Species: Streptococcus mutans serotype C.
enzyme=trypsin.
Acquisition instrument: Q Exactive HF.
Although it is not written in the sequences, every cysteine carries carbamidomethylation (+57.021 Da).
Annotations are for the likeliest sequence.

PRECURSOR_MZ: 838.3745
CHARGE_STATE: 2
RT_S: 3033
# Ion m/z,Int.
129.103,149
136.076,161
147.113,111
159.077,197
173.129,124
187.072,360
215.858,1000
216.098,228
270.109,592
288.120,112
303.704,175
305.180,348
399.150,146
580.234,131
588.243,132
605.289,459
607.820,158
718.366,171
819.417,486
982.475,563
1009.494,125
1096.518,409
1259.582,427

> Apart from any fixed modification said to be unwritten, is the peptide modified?
None to report.

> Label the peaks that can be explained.
270.109 b3-H2O
982.475 y9
819.417 y8
605.289 y6
1259.582 y11
1096.518 y10
187.072 b2
305.180 y3
159.077 a2
718.366 y7
136.076 Imm-Y
129.103 y1-H2O
399.150 b4-H2O
580.234 b5
288.120 b3
147.113 y1

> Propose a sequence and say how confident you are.
DATEYNYTINADTGK (99%)

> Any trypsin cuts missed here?
Missed sites: 0.